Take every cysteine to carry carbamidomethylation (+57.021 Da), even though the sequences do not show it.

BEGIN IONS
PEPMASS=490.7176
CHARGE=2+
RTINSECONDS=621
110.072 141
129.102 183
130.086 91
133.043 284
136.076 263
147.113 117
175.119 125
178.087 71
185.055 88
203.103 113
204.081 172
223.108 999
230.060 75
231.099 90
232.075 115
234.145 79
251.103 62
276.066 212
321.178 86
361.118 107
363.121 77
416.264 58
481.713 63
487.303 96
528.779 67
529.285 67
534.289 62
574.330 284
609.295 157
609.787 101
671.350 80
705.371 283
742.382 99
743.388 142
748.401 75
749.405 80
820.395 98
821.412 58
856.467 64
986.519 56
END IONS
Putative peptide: CDMSALQR
P(correct): 0.99
Other possibilities: nothing close
PTMs: only the fixed ones | Elemental formula: C37H65N13O14S2 | Mass error: -0.9 ppm | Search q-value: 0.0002 | From protein: SWI/SNF-related matrix-associated actin-dependent regulator of chromatin subfamily A member 4 (SMARCA4, P51532) | Location: 998-1005 | Organism: Homo sapiens | Measured neutral mass: 979.421 Da
Fragment assignments:
- a(1), 133.043
- y(1), 175.119
- b(2), 276.066
- y(3), 416.264
- prec-H2O²⁺, 481.713
- y(4), 487.303
- y(5), 574.330
- y(6), 705.371
- y(7), 820.395

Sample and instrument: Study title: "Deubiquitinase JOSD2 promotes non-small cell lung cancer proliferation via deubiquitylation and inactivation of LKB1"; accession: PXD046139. Species of origin: Homo sapiens. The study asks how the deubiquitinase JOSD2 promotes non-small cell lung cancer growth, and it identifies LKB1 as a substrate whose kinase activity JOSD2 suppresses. Experimental condition: material: cell lysate affinity pull-down. The enzyme used for digestion was trypsin. Instrument: Q Exactive Plus (fragmentation by HCD).